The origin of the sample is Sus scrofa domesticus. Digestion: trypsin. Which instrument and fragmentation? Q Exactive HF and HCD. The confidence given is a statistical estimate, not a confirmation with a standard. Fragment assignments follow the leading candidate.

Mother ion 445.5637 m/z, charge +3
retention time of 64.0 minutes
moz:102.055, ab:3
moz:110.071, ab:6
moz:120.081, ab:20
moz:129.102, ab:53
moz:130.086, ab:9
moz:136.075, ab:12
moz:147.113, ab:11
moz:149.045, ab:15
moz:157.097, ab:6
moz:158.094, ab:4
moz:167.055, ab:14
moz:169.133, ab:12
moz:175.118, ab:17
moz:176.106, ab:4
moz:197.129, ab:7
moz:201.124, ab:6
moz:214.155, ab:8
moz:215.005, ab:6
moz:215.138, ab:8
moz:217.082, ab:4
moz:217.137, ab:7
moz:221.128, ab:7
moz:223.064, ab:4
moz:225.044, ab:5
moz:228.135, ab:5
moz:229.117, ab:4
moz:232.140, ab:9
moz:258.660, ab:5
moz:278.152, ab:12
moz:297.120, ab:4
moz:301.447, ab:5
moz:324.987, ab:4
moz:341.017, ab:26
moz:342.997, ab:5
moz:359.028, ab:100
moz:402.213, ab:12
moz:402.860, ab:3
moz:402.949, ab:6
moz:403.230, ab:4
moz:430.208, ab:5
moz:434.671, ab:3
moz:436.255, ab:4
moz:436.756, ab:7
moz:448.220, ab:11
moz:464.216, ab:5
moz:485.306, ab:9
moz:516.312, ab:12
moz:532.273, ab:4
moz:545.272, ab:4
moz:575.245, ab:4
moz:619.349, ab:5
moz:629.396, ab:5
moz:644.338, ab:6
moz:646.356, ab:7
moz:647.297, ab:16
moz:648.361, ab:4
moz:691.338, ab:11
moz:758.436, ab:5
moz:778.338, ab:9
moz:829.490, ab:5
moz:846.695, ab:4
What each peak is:
y1 +K: 147.11
y2 +M: 278.15
y4 +AD: 464.22
y6 +VQ: 691.34
b4: 448.22
b5 +P: 545.27
b6 +V: 644.34
y1-18: 129.10
y1-17: 130.09
y5-17: 575.25
b3-18(2+): 158.09
b4-18: 430.21
Imm-F: 120.08
Candidates, best first:
  KFGDPVVQADMK: near certain
PTMs: none
Calculated monoisotopic mass: 1333.6700 Da
Precursor mass error: -0.6 ppm
Share of listed intensity explained: 26%
Backbone bonds with an ion: 6 of 11
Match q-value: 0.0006
Residues whose order the peaks leave open: K1-D4, V7-Q8, A9-D10